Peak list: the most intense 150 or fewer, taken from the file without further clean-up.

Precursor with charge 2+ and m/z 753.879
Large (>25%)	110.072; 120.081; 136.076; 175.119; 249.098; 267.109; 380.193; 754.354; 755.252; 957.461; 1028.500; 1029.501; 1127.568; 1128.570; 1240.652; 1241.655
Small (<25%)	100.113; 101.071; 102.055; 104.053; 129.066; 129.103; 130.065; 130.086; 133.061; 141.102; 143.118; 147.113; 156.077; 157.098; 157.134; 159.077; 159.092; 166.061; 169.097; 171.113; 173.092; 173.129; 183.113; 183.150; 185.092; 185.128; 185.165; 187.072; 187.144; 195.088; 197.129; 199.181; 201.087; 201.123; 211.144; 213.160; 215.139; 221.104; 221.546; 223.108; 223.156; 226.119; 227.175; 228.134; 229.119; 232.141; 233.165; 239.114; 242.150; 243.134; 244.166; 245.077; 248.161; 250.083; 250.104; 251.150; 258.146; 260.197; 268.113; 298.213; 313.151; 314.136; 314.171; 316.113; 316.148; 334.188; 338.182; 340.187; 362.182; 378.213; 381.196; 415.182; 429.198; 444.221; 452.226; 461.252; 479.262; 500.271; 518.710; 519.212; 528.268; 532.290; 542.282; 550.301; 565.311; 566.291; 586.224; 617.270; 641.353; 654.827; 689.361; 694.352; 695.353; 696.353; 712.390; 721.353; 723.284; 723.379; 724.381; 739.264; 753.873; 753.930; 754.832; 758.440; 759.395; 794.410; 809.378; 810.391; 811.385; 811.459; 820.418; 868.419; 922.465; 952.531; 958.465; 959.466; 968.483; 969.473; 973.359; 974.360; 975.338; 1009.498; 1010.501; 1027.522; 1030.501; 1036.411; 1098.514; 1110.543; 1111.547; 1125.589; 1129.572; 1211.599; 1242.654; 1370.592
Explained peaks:
y1+: 175.119
y2+: 338.182
y3+: 452.226
y4+: 565.311
y5+: 696.353
y6+: 810.391
y7+: 957.461
y8+: 1028.500
y9+: 1127.568
y10+: 1240.652
y11++: 689.361
b2+: 267.109
b3+: 380.193
b4+: 479.262
b5+: 550.301
b9++: 528.268
y9-NH3+: 1110.543
b2-H2O+: 249.098
b3-H2O+: 362.182
b4-H2O+: 461.252
b5-H2O+: 532.290
a1+: 102.055
a2+: 239.114
int(VA-CO): 143.118
int(VA): 171.113
int(IV-CO): 185.165
int(IV): 213.160
int(HI-CO): 223.156
int(LN): 228.134
int(HI): 251.150
immonium M: 104.053
immonium H: 110.072
immonium F: 120.081
immonium Y: 136.076
b2-H2O+ M+1: 250.104
b2+ M+1: 268.113
b3+ M+1: 381.196
y7+ M+1: 958.465
y7+ M+2: 959.466
y8+ M+1: 1029.501
y8+ M+2: 1030.501
y9-NH3+ M+1: 1111.547
y9+ M+1: 1128.570
y9+ M+2: 1129.572
y10+ M+1: 1241.655
y10+ M+2: 1242.654
Leading candidate: EHIVAFNMLNYR [firm]
Mods: none | Molecular formula: C68H103N19O18S | Calculated monoisotopic mass: 1505.7449 Da | Backbone bonds with an ion: 11 of 11 | Source protein: Tyrosine-protein phosphatase non-receptor type 3 (PTPN3, P26045) | Position in protein: 281-292 | Measured neutral mass: 1505.743 Da | Residues the ladder does not order: none

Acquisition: Sample from Homo sapiens. Recorded for this sample: material: bladder tissue; method: LC-MS/MS, Q Exactive HF. Proteins were cut into peptides with trypsin. The fragments were produced by HCD.